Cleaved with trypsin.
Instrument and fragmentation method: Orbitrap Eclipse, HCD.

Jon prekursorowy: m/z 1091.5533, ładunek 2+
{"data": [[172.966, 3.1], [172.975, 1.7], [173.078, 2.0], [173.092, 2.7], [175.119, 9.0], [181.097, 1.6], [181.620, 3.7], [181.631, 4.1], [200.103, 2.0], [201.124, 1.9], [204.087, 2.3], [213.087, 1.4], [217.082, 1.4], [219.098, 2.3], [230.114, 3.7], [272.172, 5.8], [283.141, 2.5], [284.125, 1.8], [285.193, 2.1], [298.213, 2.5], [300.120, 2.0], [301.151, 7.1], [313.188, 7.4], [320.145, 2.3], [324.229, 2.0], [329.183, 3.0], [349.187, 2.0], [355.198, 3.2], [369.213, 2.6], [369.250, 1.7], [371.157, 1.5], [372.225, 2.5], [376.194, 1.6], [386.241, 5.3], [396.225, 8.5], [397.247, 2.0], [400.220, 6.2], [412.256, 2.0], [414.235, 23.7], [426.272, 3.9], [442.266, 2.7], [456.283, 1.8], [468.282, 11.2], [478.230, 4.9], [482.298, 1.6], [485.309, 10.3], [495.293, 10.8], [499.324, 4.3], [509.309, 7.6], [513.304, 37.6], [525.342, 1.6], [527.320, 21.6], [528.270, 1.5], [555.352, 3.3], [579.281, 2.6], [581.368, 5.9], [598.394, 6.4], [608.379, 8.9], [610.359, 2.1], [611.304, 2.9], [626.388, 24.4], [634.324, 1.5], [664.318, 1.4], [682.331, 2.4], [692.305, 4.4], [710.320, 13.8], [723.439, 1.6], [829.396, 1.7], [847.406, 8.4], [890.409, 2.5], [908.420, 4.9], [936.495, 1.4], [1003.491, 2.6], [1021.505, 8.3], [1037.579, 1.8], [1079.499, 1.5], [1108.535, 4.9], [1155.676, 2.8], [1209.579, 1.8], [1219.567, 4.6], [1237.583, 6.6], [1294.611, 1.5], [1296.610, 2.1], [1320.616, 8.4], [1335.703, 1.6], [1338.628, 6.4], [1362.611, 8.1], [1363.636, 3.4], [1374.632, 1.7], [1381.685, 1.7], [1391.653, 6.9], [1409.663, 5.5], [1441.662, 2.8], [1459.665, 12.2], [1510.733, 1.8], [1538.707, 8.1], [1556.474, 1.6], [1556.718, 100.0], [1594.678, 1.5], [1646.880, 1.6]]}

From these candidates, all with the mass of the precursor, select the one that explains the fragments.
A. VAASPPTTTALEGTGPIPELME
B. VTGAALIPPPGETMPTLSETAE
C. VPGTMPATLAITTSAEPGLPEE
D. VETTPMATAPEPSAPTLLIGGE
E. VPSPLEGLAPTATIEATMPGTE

B. Tally of matched b and y ions: 1 for A, 15 for B, 1 for C, 1 for D and 0 for E.

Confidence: 99%
Annotation: y2 at 219.098, y3 at 320.145, y8 at 847.406, y10 at 1079.499, y13 at 1362.611, y14 at 1459.665, y15 at 1556.718, b2 at 201.124, b4 at 329.183, b5 at 400.220, b6 at 513.304, b7 at 626.388, b8 at 723.439, b14 at 1335.703, b17 at 1646.880, y8-H2O at 829.396, y14-H2O at 1441.662, y15-H2O at 1538.707, b6-H2O at 495.293, b7-H2O at 608.379, a5 at 372.225, a6 at 485.309, a7 at 598.394, internal TA at 173.092, internal GAA at 200.103, internal SE at 217.082, internal TGA at 230.114, internal PGE at 284.125, internal ALI at 298.213, internal TGAA at 301.151, internal GAAL at 313.188, internal LIP at 324.229, internal PPPG at 349.187, internal AALI at 369.250, internal PPPGE at 478.230, internal PTLSE at 528.270, internal PPPGET at 579.281